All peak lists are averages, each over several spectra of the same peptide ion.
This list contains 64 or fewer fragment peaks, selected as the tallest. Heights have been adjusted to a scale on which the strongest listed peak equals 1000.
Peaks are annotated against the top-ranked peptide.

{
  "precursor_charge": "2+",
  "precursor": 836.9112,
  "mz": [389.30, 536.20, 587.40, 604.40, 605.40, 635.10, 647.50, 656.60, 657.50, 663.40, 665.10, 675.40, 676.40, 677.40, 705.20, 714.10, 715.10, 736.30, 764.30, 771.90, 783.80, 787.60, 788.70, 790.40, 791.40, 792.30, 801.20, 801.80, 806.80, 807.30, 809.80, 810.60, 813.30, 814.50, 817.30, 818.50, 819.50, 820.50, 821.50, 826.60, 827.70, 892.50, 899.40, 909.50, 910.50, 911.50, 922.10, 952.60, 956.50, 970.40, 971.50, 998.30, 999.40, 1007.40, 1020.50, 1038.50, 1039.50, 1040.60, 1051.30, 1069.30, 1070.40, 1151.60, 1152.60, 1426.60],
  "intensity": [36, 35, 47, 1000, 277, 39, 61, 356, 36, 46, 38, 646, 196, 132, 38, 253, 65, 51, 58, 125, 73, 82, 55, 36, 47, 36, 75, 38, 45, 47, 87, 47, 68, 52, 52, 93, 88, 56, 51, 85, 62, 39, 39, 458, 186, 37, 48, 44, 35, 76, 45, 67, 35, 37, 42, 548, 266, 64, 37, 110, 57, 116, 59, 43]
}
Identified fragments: 604.40 = y5, 675.40 = y6, 909.50 = y8, 1038.50 = y9, 1151.60 = y10, 656.60 = y11^2+, 1426.60 = y12, 714.10 = y12^2+, 787.60 = y13^2+, 764.30 = b6, 998.30 = b8, 1069.30 = b9, 587.40 = y5-NH3, 892.50 = y8-NH3, 1020.50 = y9-H2O, 817.30 = b7-H2O, 736.30 = a6, 970.40 = a8, 605.40 = y5 M+1, 676.40 = y6 M+1, 910.50 = y8 M+1, 999.40 = b8 M+1, 1039.50 = y9 M+1, 1070.40 = b9 M+1, 1152.60 = y10 M+1
Matches:
#1 VFDC[+57.0215]IEAYAPGFKR (99%)
Modified residues: carbamidomethylation on C4
Calculated monoisotopic mass: 1671.8079 Da
Bonds covered: 8 of 13
Organism: Rattus norvegicus
Order not fixed by the main ion series: A7-Y8, P10-R14

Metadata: Sample from Rattus norvegicus. Fragment ions were generated by CID. Fragment m/z values are accurate only to about 0.5.